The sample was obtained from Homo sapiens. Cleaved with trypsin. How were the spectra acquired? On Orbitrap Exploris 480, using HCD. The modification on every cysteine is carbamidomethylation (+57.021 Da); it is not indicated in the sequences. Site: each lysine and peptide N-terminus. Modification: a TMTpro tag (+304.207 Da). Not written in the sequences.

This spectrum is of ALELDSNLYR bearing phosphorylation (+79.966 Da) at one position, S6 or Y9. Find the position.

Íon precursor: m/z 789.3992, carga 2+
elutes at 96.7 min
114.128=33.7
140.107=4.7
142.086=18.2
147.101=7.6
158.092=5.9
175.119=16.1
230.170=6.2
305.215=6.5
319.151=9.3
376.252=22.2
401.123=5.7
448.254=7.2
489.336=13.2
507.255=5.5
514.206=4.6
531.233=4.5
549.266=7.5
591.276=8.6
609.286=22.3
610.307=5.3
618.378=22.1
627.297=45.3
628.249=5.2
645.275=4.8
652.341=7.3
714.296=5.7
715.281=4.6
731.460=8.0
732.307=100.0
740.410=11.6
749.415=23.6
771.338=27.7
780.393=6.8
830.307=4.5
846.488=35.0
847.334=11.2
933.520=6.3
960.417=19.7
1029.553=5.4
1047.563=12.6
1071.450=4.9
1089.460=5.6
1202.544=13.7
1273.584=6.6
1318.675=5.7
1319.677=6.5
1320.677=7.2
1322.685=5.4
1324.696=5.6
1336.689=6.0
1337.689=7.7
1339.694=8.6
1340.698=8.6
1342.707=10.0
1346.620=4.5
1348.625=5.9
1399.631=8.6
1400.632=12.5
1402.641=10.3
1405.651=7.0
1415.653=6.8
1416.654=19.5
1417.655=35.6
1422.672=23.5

Answer: Y9 (ALELDSNLY(+79.97)R). Evidence: y4 at 645.275, b6 at 933.520 and b7 at 1047.563. Fits Y9. Does not fit S6.

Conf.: secure
Peak annotations:
- 158.092: y1-NH3
- 175.119: y1
- 305.215: tag ion
- 376.252: b1
- 401.123: y2-NH3
- 489.336: b2
- 514.206: y3-NH3
- 531.233: y3
- 618.378: b3
- 628.249: y4-NH3
- 645.275: y4
- 714.296: y5-H2O
- 715.281: y5-NH3
- 731.460: b4
- 732.307: y5
- 740.410: precursor-H3PO4 2+
- 780.393: precursor-H2O 2+
- 830.307: y6-NH3
- 846.488: b5
- 847.334: y6
- 933.520: b6
- 960.417: y7
- 1029.553: b7-H2O
- 1047.563: b7
- 1071.450: y8-H2O
- 1089.460: y8
- 1202.544: y9